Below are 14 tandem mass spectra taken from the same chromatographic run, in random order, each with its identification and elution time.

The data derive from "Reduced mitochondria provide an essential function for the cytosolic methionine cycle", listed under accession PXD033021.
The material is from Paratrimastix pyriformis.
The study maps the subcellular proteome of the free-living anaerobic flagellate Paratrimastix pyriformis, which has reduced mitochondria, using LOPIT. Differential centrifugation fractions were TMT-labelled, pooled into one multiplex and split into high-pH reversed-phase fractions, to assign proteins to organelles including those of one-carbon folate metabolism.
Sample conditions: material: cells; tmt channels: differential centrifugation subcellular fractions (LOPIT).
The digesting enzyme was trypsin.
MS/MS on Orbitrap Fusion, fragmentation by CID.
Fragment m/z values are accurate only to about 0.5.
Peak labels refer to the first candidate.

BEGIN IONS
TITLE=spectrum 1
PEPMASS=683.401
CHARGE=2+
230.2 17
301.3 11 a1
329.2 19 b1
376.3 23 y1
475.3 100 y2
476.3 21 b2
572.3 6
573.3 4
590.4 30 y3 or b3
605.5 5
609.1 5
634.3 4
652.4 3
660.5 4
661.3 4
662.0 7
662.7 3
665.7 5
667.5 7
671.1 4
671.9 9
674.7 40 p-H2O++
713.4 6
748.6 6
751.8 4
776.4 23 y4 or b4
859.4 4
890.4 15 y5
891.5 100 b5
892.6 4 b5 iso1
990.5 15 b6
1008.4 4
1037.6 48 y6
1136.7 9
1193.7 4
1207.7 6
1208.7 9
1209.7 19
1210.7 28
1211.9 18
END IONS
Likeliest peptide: [TMT6plex]-VFNWDVK[TMT6plex], very high
tR = 114.0 min

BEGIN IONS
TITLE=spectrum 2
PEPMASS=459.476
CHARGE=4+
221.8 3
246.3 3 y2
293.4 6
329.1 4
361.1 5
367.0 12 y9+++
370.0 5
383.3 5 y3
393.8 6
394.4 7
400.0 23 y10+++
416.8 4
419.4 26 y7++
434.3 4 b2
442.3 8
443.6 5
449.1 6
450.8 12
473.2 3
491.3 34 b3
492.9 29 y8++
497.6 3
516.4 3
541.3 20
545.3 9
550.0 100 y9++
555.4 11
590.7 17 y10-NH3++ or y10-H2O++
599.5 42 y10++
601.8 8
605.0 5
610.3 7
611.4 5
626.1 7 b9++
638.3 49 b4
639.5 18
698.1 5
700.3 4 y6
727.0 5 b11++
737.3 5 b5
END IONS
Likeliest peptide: [TMT6plex]-GFGFVNFHDSDHAR, very high
tR = 76.3 min

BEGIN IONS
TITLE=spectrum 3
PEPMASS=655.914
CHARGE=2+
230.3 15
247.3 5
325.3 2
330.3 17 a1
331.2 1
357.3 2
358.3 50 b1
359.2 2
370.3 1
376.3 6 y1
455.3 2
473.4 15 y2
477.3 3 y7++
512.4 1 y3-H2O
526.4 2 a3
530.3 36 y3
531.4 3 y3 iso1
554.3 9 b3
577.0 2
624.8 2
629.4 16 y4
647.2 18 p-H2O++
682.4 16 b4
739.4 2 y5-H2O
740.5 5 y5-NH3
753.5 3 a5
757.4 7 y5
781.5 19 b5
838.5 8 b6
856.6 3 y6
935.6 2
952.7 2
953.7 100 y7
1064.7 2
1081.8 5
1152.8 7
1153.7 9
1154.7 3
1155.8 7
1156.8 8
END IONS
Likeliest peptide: [TMT6plex]-QPVQVGPK[TMT6plex], very high
tR = 64.2 min

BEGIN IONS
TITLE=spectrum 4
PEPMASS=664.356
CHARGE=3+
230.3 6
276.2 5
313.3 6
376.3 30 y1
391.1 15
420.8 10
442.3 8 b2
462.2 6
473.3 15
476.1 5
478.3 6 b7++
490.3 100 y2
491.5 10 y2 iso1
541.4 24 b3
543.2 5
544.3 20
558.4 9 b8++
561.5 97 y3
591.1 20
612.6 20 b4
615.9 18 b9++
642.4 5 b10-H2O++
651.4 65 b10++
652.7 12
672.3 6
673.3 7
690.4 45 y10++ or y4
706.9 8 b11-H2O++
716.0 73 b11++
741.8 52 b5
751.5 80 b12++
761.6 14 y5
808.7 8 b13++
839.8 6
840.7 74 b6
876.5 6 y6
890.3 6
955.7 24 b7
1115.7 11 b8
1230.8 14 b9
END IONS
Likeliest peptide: [TMT6plex]-VIVAEVDC[Carbamidomethyl]DAEANK[TMT6plex], very high
tR = 97.9 min

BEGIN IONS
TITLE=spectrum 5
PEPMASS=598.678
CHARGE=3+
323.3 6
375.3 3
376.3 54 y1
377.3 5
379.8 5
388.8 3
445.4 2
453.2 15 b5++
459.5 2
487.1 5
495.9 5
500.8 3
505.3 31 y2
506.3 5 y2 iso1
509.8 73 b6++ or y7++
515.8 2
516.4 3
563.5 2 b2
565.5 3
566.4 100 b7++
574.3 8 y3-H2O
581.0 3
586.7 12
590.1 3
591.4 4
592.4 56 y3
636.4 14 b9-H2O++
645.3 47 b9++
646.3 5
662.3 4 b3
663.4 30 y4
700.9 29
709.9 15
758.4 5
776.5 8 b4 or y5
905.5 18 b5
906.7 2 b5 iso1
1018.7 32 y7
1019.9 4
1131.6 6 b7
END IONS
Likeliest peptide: [TMT6plex]-FWVNELLASEK[TMT6plex], very high
tR = 142.2 min

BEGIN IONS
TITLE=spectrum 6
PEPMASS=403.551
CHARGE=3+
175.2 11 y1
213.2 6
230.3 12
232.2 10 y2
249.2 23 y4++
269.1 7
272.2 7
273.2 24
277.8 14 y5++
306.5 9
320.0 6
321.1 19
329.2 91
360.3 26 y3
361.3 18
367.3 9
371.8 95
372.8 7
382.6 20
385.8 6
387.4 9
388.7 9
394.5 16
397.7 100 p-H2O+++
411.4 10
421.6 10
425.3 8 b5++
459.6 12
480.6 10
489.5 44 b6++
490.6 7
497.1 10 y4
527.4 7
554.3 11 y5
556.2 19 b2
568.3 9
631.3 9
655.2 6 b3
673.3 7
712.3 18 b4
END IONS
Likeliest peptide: [TMT6plex]-YYVGHQGR, very high
tR = 36.0 min

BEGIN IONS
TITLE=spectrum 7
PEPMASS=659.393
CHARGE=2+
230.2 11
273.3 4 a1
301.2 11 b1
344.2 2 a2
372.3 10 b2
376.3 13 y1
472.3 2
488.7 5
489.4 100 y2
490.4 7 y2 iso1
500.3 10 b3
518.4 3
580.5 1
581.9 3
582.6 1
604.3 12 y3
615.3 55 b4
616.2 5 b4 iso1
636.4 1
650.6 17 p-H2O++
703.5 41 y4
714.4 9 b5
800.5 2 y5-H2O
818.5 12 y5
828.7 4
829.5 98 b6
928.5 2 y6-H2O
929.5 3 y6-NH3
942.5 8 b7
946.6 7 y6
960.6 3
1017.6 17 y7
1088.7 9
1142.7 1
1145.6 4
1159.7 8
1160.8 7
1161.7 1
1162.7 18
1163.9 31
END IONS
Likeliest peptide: [TMT6plex]-AAQDVDLK[TMT6plex], very high
tR = 69.5 min

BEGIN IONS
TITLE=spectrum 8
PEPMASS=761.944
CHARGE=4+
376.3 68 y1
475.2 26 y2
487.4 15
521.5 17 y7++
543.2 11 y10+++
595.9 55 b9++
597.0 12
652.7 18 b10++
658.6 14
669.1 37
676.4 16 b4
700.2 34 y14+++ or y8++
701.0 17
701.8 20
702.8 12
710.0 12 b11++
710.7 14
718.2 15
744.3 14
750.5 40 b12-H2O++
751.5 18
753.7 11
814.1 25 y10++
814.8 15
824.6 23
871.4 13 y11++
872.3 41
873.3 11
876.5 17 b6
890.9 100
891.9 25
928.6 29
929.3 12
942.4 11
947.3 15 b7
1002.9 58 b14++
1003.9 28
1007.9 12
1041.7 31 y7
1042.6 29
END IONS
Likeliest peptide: [TMT6plex]-DLFASIANELDVEK[TMT6plex]PILDQVK[TMT6plex], very high
tR = 161.6 min

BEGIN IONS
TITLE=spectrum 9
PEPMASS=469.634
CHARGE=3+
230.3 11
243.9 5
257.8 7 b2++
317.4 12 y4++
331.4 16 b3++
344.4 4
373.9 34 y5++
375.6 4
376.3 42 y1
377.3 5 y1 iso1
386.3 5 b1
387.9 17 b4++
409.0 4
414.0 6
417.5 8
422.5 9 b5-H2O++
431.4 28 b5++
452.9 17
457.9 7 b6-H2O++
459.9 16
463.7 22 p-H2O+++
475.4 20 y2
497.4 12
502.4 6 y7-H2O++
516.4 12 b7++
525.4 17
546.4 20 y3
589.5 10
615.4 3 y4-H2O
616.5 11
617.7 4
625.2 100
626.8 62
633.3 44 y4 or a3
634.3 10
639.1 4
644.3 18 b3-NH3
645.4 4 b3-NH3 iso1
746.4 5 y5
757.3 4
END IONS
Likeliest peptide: [TMT6plex]-RQFISAVK[TMT6plex], very high
tR = 65.9 min

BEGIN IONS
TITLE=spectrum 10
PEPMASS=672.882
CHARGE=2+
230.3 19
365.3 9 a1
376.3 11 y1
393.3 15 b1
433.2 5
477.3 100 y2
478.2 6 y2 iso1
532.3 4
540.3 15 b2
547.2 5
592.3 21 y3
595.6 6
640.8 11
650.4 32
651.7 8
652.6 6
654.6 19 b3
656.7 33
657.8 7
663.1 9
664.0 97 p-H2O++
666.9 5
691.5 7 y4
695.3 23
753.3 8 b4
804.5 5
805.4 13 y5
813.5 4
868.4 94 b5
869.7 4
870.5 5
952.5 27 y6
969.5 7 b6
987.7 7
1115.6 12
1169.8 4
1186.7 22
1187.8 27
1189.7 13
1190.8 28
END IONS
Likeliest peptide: [TMT6plex]-YFNVDTK[TMT6plex], very high
tR = 86.9 min

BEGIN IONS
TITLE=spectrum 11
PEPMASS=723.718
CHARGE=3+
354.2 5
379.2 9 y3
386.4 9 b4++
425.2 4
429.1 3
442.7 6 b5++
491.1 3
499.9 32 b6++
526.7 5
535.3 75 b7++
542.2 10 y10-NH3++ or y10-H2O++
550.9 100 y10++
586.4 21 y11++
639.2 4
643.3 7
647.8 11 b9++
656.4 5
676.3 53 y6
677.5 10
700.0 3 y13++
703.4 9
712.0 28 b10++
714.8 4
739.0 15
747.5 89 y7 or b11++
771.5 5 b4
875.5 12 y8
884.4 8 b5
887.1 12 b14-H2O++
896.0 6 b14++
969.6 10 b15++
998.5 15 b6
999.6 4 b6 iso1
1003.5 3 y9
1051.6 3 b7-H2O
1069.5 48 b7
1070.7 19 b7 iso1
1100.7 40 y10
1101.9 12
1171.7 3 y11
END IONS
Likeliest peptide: [TMT6plex]-HFEQLNAPQQAPSIFGR, very high
tR = 95.2 min

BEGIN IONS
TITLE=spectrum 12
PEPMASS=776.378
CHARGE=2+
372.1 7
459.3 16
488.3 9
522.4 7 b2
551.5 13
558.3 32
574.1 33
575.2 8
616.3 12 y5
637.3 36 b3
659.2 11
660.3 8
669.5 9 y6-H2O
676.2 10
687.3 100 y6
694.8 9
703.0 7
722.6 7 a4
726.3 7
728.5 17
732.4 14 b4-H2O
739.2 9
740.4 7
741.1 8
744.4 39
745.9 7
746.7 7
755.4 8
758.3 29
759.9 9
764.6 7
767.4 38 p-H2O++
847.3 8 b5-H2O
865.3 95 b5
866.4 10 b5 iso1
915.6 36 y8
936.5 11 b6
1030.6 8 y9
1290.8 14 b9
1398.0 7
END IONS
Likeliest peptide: [TMT6plex]-YEDLDAPQESR, very high
tR = 68.3 min

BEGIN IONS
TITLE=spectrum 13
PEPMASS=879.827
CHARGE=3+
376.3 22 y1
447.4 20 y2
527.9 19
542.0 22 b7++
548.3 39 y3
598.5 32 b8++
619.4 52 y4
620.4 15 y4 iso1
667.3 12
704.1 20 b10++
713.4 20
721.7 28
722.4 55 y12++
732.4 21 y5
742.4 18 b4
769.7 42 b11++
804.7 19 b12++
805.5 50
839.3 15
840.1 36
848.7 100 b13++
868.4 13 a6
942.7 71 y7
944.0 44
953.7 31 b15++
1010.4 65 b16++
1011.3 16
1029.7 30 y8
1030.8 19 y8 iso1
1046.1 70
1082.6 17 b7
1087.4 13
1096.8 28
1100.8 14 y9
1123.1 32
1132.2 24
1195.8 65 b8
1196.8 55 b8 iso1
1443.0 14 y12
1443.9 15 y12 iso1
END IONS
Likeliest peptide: [TMT6plex]-LHDFPGWLPNMASPLLATAK[TMT6plex], very high
tR = 147.1 min

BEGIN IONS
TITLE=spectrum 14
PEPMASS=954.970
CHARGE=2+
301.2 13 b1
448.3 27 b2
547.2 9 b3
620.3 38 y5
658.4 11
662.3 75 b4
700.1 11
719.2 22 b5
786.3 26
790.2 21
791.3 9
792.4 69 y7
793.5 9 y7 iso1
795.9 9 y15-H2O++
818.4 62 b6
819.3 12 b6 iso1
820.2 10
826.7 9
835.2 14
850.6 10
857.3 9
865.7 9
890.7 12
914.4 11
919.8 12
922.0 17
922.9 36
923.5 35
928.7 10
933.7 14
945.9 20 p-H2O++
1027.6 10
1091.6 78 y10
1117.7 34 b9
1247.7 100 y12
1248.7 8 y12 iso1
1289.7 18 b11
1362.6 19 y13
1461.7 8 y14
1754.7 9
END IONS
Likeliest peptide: [TMT6plex]-AFVDGVPSDGDVTNMR, very high
tR = 101.6 min